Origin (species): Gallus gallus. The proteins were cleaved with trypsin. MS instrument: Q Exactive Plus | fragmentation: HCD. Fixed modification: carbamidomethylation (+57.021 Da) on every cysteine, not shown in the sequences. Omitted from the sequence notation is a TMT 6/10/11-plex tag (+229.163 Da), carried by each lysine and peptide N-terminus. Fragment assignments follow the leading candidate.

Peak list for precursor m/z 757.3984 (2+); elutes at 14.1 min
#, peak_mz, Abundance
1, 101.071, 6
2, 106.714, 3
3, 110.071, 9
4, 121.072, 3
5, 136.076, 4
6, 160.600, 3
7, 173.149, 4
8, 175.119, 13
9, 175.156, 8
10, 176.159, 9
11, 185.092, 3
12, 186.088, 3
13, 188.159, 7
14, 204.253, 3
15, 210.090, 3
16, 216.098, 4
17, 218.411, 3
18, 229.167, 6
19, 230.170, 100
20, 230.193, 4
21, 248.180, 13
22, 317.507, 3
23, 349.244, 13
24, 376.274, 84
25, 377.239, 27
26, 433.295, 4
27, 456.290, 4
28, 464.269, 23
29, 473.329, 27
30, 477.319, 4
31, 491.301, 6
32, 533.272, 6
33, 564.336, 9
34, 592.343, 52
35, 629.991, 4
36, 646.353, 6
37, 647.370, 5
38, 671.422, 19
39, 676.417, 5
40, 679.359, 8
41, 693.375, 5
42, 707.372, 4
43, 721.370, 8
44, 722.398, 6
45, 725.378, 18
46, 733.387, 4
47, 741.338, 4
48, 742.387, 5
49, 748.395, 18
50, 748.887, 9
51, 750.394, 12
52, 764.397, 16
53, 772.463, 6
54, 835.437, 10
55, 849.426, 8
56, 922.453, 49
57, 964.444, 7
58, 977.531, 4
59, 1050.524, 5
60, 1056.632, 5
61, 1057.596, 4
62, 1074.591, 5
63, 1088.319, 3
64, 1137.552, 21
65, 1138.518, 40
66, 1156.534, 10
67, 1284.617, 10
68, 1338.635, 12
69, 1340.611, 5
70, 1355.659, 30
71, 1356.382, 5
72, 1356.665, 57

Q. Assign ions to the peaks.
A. 101.071 imm(Q), 216.098 internal SQ, 230.170 tag ion, 349.244 a1, 376.274 y1, 377.239 b1, 464.269 b2, 491.301 y2, 564.336 a3, 592.343 y3, 679.359 b4, 707.372 y4, 722.398 a5, 748.395 parent-H2O++, 748.887 parent-NH3++, 750.394 b5, 764.397 y5, 835.437 y6, 922.453 b7, 1050.524 y8, 1137.552 y9, 1138.518 b9

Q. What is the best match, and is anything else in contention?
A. FSQSAGDTDK
Reliability: confident